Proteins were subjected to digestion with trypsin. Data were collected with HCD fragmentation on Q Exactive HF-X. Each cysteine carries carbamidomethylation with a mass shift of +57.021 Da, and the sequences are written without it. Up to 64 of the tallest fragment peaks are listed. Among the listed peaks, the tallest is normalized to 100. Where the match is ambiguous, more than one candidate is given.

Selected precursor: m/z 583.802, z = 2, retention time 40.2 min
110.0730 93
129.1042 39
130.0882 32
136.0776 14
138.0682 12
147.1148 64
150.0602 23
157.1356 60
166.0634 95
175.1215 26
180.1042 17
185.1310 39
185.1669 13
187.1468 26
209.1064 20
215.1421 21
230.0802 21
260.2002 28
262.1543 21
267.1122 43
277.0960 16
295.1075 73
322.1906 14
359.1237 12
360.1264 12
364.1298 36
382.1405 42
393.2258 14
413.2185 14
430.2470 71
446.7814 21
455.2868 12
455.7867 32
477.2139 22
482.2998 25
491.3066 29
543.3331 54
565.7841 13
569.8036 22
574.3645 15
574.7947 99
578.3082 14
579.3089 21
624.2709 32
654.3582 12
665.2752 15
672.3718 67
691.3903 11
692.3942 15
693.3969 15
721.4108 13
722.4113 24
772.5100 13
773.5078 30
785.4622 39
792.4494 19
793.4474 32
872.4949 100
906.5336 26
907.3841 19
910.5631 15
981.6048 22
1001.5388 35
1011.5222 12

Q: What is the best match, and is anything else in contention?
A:
1. (fo)-HESLELPASR: probable

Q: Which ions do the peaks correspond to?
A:
ion	m/z
Imm-H	110.0730
a1	138.0682
b1	166.0634
y1	175.1215
y2	262.1543
a2	267.1122
b2-H2O	277.0960
b2	295.1075
b3-H2O	364.1298
b3	382.1405
y4-NH3	413.2185
y4	430.2470
b4-H2O	477.2139
y5	543.3331
p-H2O²⁺	574.7947
b5	624.2709
y6	672.3718
y7	785.4622
y8	872.4949
y9	1001.5388